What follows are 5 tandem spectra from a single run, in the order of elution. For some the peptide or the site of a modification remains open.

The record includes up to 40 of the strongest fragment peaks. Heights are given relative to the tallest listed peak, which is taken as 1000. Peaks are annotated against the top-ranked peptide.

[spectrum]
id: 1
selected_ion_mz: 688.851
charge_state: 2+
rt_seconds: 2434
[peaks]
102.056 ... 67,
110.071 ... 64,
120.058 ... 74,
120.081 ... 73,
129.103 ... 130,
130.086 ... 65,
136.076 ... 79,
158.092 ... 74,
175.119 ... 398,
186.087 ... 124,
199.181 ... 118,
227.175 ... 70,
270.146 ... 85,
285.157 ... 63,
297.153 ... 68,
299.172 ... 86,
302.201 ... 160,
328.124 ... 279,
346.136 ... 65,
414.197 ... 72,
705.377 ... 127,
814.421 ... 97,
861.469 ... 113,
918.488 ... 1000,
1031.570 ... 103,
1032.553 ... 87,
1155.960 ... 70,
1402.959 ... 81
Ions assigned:
mz,ion
175.119,y1
705.377,y6
861.469,y8
918.488,y9
1031.570,y10
346.136,b4
158.092,y1-NH3
328.124,b4-H2O
Best hit: SGNSIGGVVTC(cam)VAR (prob. 0.90)
Molecular formula: C55H97N19O20S; Theoretical neutral mass: 1375.6878 Da

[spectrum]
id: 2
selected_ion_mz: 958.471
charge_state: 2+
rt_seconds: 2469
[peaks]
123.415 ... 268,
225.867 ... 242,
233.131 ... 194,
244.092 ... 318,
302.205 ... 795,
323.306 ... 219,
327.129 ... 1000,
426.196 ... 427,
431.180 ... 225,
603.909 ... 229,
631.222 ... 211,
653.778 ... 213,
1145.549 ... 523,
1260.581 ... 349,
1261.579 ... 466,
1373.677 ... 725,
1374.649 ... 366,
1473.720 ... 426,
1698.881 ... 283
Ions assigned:
mz,ion
1145.549,y11
1260.581,y12
1373.677,y13
244.092,b2
327.129,b3-H2O
426.196,b4-H2O
1261.579,y12 iso1
Best hit: NETVVLDGAGEQASIQER (prob. 0.60)

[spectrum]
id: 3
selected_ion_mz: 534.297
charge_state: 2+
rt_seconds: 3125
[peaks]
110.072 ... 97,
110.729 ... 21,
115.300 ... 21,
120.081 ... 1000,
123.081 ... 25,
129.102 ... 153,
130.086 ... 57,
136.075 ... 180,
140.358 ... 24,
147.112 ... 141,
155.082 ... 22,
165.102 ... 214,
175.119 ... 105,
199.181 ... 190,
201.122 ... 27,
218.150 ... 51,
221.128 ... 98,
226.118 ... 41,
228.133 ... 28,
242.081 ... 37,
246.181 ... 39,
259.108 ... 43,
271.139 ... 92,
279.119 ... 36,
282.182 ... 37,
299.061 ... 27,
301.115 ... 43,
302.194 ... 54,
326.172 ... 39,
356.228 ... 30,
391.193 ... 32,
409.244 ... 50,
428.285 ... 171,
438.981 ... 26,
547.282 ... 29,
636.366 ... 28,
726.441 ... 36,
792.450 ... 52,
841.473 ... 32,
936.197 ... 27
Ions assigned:
mz,ion
147.112,y1
246.181,y2
409.244,y3
636.366,y5
129.102,y1-H2O
130.086,y1-NH3
259.108,b2-NH3
228.133,int(NL)
271.139,int(GVN)
391.193,int(NLY)
120.081,Imm-F
136.075,Imm-Y
Best hit: FQGVNLYVK (prob. 0.99)
Molecular formula: C51H78N12O13; Theoretical neutral mass: 1066.5811 Da

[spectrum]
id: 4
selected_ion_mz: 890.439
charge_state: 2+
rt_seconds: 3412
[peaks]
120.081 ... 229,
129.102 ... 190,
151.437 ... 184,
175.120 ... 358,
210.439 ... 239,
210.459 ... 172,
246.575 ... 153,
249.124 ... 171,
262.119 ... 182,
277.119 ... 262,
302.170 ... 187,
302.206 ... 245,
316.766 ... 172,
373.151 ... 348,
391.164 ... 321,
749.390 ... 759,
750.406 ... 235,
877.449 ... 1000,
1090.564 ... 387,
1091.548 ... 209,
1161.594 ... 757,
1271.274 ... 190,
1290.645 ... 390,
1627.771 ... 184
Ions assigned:
mz,ion
175.120,y1
749.390,y6
877.449,y8
1090.564,y10
1161.594,y11
1290.645,y12
277.119,b2
391.164,b3
373.151,b3-H2O
249.124,a2
262.119,int(FN)
120.081,Imm-F
Best hit: EFNVEANVGAPQVSYR (prob. 0.99)
Molecular formula: C78H118N22O26; Theoretical neutral mass: 1778.8588 Da

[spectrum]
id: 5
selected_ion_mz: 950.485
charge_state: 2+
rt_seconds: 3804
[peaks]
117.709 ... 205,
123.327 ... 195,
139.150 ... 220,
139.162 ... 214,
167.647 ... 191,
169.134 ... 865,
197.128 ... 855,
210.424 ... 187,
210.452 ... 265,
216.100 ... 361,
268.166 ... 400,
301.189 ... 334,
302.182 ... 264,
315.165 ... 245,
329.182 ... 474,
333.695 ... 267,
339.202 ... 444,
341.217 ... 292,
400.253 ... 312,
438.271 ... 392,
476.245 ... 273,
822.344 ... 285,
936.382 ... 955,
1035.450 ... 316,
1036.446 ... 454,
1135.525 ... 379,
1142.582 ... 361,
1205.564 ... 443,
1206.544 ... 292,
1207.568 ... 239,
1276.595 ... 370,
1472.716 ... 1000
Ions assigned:
mz,ion
476.245,y5
822.344,y8
936.382,y9
1035.450,y10
1205.564,y12
1276.595,y13
1472.716,y15
315.165,b4
216.100,int(SAG)
268.166,int(GLP)
329.182,int(SAGL)
339.202,int(AGLP)
341.217,int(VAAV)
438.271,int(PVAAV)
Best hit: VSAGLPVAAVVNC(cam)ADNSGAK (prob. 0.90)
Molecular formula: C79H134N24O28S; Theoretical neutral mass: 1898.9520 Da

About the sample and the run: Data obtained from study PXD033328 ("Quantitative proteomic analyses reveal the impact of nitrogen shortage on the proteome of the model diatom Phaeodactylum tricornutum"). The sample under study is from Phaeodactylum tricornutum. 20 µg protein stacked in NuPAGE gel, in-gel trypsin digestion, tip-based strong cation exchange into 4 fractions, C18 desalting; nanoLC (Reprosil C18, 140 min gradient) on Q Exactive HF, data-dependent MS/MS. Experimental condition: strain: Pt1 CCMP2561; material: cells; time: 7 days. enzyme=trypsin. Note that the data were acquired on Q Exactive HF with HCD fragmentation.